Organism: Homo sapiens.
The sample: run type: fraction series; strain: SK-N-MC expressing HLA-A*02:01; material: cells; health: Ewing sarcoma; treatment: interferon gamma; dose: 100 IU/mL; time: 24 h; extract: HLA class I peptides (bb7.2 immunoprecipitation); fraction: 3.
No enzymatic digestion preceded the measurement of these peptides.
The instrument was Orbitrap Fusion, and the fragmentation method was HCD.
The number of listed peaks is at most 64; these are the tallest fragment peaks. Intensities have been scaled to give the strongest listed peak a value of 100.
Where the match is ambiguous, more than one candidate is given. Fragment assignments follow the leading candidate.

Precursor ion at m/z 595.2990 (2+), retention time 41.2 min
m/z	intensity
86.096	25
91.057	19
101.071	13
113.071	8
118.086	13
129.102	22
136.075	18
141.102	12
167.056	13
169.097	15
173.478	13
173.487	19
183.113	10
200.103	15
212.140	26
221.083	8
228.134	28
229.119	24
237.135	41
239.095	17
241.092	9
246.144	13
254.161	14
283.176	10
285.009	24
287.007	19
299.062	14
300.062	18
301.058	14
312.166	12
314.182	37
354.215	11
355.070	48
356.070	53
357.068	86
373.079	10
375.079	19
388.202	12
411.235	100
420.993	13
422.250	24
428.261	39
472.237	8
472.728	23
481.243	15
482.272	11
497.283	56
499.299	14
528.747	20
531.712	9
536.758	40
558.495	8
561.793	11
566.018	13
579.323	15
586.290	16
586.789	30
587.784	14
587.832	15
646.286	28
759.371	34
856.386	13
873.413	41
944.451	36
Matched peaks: {"118.086": "y1+ +V", "246.144": "y2+ +Q", "388.202": "b3+ +KMQ", "646.286": "b5+ +EE", "759.371": "b6+ +L", "873.413": "b7+ +N", "944.451": "b8+ +A", "472.728": "b8++", "536.758": "b9++ +Q", "228.134": "y2-H2O+", "229.119": "y2-NH3+", "856.386": "b7-NH3+", "586.290": "precursor-H2O++", "586.789": "precursor-NH3++", "86.096": "Imm-L/I", "101.071": "Imm-Q"}
Likeliest peptide: KMQEELNAQV
Chance of being right: 99%
Calculated monoisotopic mass: 1188.5809 Da
Precursor mass error: +2.2 ppm
Intensity explained: 27%
Backbone bonds with an ion: 6 of 9
Taxon: Homo sapiens
Precursor neutral mass: 1188.583 Da
Stretches of unproven order: K1-Q3